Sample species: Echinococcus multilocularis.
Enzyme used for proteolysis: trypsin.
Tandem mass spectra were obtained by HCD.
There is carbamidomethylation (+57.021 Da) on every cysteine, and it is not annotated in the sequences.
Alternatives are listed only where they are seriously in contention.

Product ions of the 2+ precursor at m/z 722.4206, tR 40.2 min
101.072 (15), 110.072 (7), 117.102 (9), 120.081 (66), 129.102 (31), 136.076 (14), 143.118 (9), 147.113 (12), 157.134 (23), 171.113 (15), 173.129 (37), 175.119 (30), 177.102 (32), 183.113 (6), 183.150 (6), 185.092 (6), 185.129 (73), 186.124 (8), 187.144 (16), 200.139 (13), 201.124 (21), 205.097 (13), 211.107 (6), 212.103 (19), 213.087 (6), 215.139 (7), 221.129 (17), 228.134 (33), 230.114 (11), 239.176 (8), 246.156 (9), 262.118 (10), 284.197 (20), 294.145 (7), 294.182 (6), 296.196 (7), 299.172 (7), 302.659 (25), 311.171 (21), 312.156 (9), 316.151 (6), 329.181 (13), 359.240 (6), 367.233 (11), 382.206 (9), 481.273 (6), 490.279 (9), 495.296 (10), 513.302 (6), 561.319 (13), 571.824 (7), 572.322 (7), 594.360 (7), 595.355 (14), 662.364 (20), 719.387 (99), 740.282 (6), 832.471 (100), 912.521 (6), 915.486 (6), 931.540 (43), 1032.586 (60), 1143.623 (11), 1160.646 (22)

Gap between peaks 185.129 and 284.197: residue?
Measured gap 99.068 versus residue mass 99.068: a match to valine (V).

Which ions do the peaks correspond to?
175.119 y1 +R; 246.156 y2 +A; 359.240 y3 +L; 490.279 y4 +M; 561.319 y5 +A; 662.364 y6 +T; 719.387 y7 +G; 832.471 y8 +L; 931.540 y9 +V; 1032.586 y10 +T; 1160.646 y11 +Q; 185.129 b2 +LA; 284.197 b3 +V; 513.302 b5 +QT; 1143.623 y11-NH3; 571.824 y11-H2O++; 495.296 b5-H2O; 594.360 b6-H2O; 157.134 a2; 143.118 int. AV-CO; 171.113 int. AV; 173.129 int. TV-CO; 183.113 int. TV-H2O; 200.139 int. VQ-CO; 201.124 int. TV; 212.103 int. QT-H2O; 228.134 int. VQ; 230.114 int. QT; 299.172 int. AVQ; 311.171 int. VQT-H2O; 329.181 int. VQT; 101.072 imm. Q; 572.322 y11-H2O++ 13C

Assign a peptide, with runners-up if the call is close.
LAVQTVLGTAMLAR
Confidence: near certain